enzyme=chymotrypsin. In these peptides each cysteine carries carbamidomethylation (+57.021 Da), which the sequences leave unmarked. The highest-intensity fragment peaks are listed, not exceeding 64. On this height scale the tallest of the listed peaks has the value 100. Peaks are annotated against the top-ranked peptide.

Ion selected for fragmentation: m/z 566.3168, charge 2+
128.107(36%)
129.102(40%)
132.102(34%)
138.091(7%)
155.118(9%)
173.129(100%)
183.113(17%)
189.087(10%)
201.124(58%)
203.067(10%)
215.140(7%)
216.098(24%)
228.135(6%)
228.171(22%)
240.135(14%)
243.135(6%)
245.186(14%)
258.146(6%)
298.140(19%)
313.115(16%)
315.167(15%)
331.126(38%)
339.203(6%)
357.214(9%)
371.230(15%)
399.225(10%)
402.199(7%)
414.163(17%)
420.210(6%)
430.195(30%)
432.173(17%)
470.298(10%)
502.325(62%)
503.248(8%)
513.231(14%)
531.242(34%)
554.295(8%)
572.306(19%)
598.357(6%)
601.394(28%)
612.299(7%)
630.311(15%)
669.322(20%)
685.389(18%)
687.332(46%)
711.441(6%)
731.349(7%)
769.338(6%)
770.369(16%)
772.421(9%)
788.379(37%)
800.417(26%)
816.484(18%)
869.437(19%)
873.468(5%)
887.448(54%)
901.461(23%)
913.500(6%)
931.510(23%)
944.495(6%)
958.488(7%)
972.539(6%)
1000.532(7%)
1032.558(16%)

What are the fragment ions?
[(132.10, "y1+"), (173.13, "a2+"), (183.11, "b2-H2O+"), (201.12, "b2+"), (203.07, "int(DS)"), (215.14, "int(EL-CO)"), (216.10, "int(SQ)"), (228.14, "int(QV)"), (228.17, "int(VK)"), (240.14, "int(KE-H2O)"), (243.14, "int(EL)"), (245.19, "y2+"), (258.15, "int(KE)"), (298.14, "b3-H2O+"), (313.12, "int(DSQ-H2O)"), (315.17, "int(SQV)"), (331.13, "int(DSQ)"), (339.20, "int(VKE-H2O)"), (357.21, "int(VKE)"), (371.23, "int(KEL)"), (430.20, "int(DSQV)"), (432.17, "int(TDSQ)"), (470.30, "int(VKEL)"), (502.33, "y4+"), (503.25, "a5+"), (513.23, "b5-H2O+"), (531.24, "b5+"), (601.39, "y5+"), (612.30, "b6-H2O+"), (630.31, "b6+"), (711.44, "y6-H2O+"), (816.48, "y7+"), (869.44, "b8-H2O+"), (887.45, "b8+"), (913.50, "y8-H2O+"), (931.51, "y8+"), (972.54, "a9+"), (1000.53, "b9+"), (1032.56, "y9+")]

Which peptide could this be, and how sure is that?
VTDSQVKELL (very strong)

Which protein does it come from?
Uncharacterized protein C16C10.8 (C16C10.8, Q09464), residues 87 to 96.

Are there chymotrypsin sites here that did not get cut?
1, on the C-terminal side of L9.